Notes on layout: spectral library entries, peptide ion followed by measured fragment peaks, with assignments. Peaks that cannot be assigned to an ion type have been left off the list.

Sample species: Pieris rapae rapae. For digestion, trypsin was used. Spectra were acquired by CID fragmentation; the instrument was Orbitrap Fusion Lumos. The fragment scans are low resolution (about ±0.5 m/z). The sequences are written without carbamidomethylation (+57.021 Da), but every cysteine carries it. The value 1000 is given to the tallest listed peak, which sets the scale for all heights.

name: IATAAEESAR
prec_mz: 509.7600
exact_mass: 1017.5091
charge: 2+
peaks:
- {mass: 185.07, RelativeIntensity: 33, label: "b2"}
- {mass: 268.02, RelativeIntensity: 113, label: "b3-H2O"}
- {mass: 339.10, RelativeIntensity: 33, label: "b4-H2O"}
- {mass: 417.72, RelativeIntensity: 111, label: "y8(2+)"}
- {mass: 428.23, RelativeIntensity: 37, label: "b5"}
- {mass: 453.23, RelativeIntensity: 27, label: "y9(2+)"}
- {mass: 462.11, RelativeIntensity: 58, label: "y4"}
- {mass: 463.16, RelativeIntensity: 17, label: "y4 13C"}
- {mass: 500.84, RelativeIntensity: 1000, label: "prec-H2O(2+)"}
- {mass: 591.11, RelativeIntensity: 68, label: "y5"}
- {mass: 592.09, RelativeIntensity: 27, label: "y5 13C"}
- {mass: 662.16, RelativeIntensity: 108, label: "y6"}
- {mass: 663.22, RelativeIntensity: 23, label: "y6 13C"}
- {mass: 733.26, RelativeIntensity: 40, label: "y7"}
- {mass: 734.35, RelativeIntensity: 16, label: "y7 13C"}
- {mass: 834.26, RelativeIntensity: 129, label: "y8"}
- {mass: 835.27, RelativeIntensity: 28, label: "y8 13C"}
Probability correct: 99%